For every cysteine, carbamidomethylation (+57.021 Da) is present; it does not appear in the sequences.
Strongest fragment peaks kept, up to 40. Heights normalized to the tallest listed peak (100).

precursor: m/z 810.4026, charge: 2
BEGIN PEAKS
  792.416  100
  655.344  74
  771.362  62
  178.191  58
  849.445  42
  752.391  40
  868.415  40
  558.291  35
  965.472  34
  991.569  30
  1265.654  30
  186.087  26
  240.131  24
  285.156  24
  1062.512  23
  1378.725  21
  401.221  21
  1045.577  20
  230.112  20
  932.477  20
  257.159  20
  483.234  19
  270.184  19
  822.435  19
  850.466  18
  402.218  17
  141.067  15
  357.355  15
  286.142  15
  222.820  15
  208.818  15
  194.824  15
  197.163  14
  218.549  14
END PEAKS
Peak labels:
558.291  y6
655.344  y7 +P
752.391  y8 +P
849.445  y9 +P
186.087  b3 +GGA
285.156  b4 +V
771.362  b9
868.415  b10 +P
965.472  b11 +P
483.234  b11^2
1062.512  b12 +P
286.142  y3-17
257.159  a4
230.112  internal TQ
Possible identities:
- GGAVGGEKDPPPPGTQGV (prob. 90%)
Elemental formula: C69H110N20O25
Monoisotopic mass: 1618.7951 Da
Precursor error: -2.7 ppm
Share of listed intensity explained: 49%
Cleavages seen: 6 of 17
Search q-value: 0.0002
Precursor neutral mass: 1618.791 Da
Specificity: one end was not made by the enzyme

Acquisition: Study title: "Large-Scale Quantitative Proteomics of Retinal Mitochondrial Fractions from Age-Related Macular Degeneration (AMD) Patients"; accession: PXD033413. The origin of the sample is Homo sapiens. Recorded for this sample: material: retinal pigment epithelium, organelle-enriched fraction; clinical group: early AMD (Minnesota Grading System stage 2). Protease used: trypsin. The data come from Orbitrap Fusion Lumos.